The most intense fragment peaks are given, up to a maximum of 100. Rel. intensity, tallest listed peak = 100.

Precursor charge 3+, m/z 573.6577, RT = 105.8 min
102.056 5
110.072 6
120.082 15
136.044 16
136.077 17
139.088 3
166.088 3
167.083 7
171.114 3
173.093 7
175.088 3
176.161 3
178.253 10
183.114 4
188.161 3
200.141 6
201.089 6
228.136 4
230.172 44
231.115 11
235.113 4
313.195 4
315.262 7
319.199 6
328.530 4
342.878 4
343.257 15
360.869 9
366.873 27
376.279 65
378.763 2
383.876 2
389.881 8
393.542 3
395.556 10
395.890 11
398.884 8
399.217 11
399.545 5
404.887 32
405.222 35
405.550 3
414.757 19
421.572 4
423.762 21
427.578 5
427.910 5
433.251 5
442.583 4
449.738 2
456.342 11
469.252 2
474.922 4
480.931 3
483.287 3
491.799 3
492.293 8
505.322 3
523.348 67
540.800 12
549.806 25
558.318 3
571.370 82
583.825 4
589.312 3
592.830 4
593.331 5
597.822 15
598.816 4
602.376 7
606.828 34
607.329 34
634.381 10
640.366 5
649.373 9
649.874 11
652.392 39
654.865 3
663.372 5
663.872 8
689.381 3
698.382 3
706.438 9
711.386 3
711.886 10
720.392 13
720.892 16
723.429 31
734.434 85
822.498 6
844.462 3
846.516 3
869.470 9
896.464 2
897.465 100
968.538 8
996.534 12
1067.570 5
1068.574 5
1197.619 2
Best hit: [+229.1629]-LIDYM[+31.9898]VAEFK[+229.1629]
Confidence: 0.90
Modified residues: a TMT 6/10/11-plex tag on the N-terminus, dioxidation on M5 and a TMT 6/10/11-plex tag on K10; Chemical formula: C74[13C]8H129N13[15N]2O22S; Calculated mass: 1717.9366 Da; Bonds covered: 9 of 9; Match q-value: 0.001; Species: Desulfitobacterium hafniense
Ion assignments:
imm E	102.056
imm F	120.082
imm Y	136.077
int. VA	171.114
int. AE-CO	173.093
int. AE	201.089
intact tag	230.172
a1+	315.262
b1+	343.257
y1+	376.279
b2+	456.342
y2+	523.348
b3+	571.370
y3-H2O+	634.381
y3+	652.392
a4+	706.438
y4+	723.429
b4+	734.434
y5+	822.498
a5+	869.470
b5+	897.465
a6+	968.538
b6+	996.534
b7+	1067.570
b7+ 13C	1068.574

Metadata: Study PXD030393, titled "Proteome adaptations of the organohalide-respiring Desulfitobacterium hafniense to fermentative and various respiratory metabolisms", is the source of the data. Taxon: Desulfitobacterium hafniense DCB-2. Sample conditions: strain: DCB-2; material: cells; extract: OFF-Gel peptide fraction; fraction: 02. enzyme=trypsin. The measurements used Orbitrap Fusion Lumos as the mass spectrometer and HCD for fragmentation.